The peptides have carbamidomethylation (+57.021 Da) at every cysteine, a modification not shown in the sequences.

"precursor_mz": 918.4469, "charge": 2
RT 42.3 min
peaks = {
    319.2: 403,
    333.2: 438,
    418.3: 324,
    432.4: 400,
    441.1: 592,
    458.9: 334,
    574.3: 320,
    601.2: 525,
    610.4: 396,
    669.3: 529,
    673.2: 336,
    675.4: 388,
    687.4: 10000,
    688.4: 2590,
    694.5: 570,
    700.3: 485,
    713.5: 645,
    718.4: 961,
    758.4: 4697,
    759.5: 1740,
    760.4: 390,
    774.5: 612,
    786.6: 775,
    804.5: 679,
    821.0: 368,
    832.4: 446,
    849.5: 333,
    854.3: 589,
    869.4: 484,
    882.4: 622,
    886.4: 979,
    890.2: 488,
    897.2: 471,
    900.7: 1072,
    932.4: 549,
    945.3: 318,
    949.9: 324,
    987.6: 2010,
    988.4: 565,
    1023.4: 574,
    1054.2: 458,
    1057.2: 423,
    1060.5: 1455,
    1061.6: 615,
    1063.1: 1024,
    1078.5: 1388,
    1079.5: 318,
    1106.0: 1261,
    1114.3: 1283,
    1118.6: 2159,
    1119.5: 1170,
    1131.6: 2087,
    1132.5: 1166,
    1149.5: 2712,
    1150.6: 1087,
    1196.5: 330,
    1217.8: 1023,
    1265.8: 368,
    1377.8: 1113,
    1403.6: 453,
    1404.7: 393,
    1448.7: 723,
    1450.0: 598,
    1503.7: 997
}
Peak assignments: 333.2: y3 +DAK, 687.4: y7, 758.4: y8 +A, 886.4: y9 +Q, 987.6: y10 +T, 1118.6: y11 +M, 1217.8: y12 +V, 1377.8: y13 +C, 1448.7: y14 +A, 718.4: b7, 849.5: b8 +M, 1078.5: b10 +TQ, 1149.5: b11 +A, 1404.7: b14 +PGT, 1503.7: b15 +V, 669.3: y7-H2O, 869.4: y9-NH3, 601.2: b6-H2O, 700.3: b7-H2O, 832.4: b8-NH3, 932.4: b9-H2O, 1060.5: b10-H2O, 1131.6: b11-H2O, 688.4: y7 13C, 759.5: y8 13C, 988.4: y10 13C, 1079.5: b10 13C, 1119.5: y11 13C, 1150.6: b11 13C
Match: TQSAACVMTQAPGTVDAK, probability 99%
Calculated mass: 1834.8553 Da
Error: +13.0 ppm
Intensity explained: 69%
Bonds covered: 10 of 17
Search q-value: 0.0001
Residues whose order the peaks leave open: T1-A4, P12-T14, D16-K18

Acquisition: Sample details: organism: Azotobacter chroococcum; strain: NCIMB 8003; material: cells. Proteins were cut into peptides with trypsin. The mass spectrometer used was Orbitrap Fusion, with CID as the fragmentation method. Fragment tolerance: 0.5 m/z.